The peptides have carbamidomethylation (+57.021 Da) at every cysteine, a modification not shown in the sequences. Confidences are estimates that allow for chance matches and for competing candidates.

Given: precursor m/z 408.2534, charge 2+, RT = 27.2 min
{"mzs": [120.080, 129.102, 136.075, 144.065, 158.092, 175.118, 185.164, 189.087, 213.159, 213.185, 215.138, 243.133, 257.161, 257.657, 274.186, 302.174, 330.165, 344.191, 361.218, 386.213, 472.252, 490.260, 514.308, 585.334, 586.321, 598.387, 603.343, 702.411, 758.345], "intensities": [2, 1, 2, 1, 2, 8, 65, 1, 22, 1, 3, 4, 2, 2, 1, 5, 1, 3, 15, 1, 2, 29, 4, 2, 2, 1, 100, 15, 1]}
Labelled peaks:
175.118  y1 +R
274.186  y2 +V
361.218  y3 +S
490.260  y4 +E
603.343  y5 +I
302.174  y5²⁺
702.411  y6 +V
213.159  b2 +LV
158.092  y1-NH3
257.161  y2-NH3
344.191  y3-NH3
472.252  y4-H2O
585.334  y5-H2O
586.321  y5-NH3
185.164  a2
215.138  int. IE-CO
243.133  int. IE
330.165  int. IES
Best candidate: LVIESVR
Estimated probability: 99%
Theoretical neutral mass: 814.4913 Da
Precursor mass error: +1.2 ppm
Intensity explained: 94%
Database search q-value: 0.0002
Protein's organism: Caenorhabditis elegans
Observed mass: 814.492 Da
Residues the ladder does not order: none

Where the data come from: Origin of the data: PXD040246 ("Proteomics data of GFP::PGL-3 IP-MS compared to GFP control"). The biological source of the sample is Caenorhabditis elegans. Sample conditions: material: embryos; treatment: heat stress (26 °C); extract: GFP-Trap immunoprecipitation. The proteins underwent trypsin digestion. Fragmentation was carried out by HCD, with Orbitrap Exploris 480 as the instrument.